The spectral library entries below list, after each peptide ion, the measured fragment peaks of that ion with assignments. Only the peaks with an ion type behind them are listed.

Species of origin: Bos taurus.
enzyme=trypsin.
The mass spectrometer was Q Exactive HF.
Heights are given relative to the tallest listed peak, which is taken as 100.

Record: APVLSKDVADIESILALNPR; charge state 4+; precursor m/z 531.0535
157.133 <11.8> = internal-LA-28;
169.097 <10.4> = b2;
175.119 <14.7> = y1;
185.128 <14.5> = internal-LA;
201.123 <12.0> = internal-LS;
255.144 <17.7> = y2-17;
272.172 <23.2> = y2;
386.212 <28.4> = y3;
499.296 <58.5> = y4;
570.333 <100.0> = y5;
654.346 <9.9> = b13-18(2+);
663.345 <13.1> = b13(2+);
683.417 <39.2> = y6;
711.394 <9.2> = b7;
996.532 <18.3> = b10;
1109.600 <9.3> = b11;
1308.669 <7.2> = b13-17;
1325.682 <7.0> = b13
Match probability: 0.99

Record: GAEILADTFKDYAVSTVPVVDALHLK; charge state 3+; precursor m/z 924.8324
197.128 <6.5> = internal-VP;
251.150 <2.9> = internal-LH;
258.109 <8.0> = b3;
296.198 <1.9> = internal-VPV;
343.197 <2.3> = a4;
371.193 <9.1> = b4;
397.256 <9.0> = y3;
411.225 <2.0> = internal-PVVD;
456.283 <2.9> = a5;
478.232 <1.5> = internal-KDYA;
482.262 <1.5> = internal-PVVDA;
484.274 <5.4> = b5;
496.300 <17.3> = y9(2+);
510.340 <2.2> = y4;
555.310 <3.7> = b6;
581.287 <1.9> = b11(2+);
581.377 <5.8> = y5;
595.345 <3.6> = internal-PVVDAL;
662.826 <5.9> = b12(2+);
670.337 <1.6> = b7;
689.340 <2.3> = b13-18(2+);
696.407 <4.5> = y6;
698.343 <12.3> = b13(2+);
747.878 <2.9> = b14(2+);
748.375 <3.1> = b14(2+) iso1;
771.387 <2.4> = b8;
791.396 <1.7> = b15(2+);
795.475 <9.0> = y7;
918.456 <2.3> = b9;
973.578 <2.6> = y9-18;
991.593 <100.0> = y9;
1090.664 <4.5> = y10;
1161.577 <7.8> = b11;
1191.713 <3.9> = y11;
1278.745 <6.4> = y12;
1324.637 <5.5> = b12;
1395.677 <22.1> = b13;
1494.762 <3.8> = b14;
1664.799 <1.7> = b16-18
Match probability: 0.99

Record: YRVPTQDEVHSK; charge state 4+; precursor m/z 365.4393
101.071 <15.1> = Imm-Q;
102.055 <32.5> = Imm-E;
110.072 <73.7> = Imm-H;
129.102 <85.0> = y1-18;
130.086 <22.3> = y1-17;
136.076 <47.3> = Imm-Y;
147.113 <67.7> = y1;
186.106 <16.7> = y3(2+);
234.145 <40.8> = y2;
291.154 <12.4> = y5-18(2+);
303.145 <54.8> = b2-17;
320.172 <78.9> = b2;
353.194 <15.7> = y3-18;
360.936 <26.4> = parent-18(4+);
361.187 <22.8> = parent-18(4+) iso1;
371.204 <45.0> = y3;
391.246 <23.2> = a3;
412.700 <27.8> = y7-18(2+);
413.190 <26.5> = y7-17(2+);
419.241 <100.0> = b3;
470.272 <14.7> = y4;
714.346 <12.0> = y6
Match probability: 0.99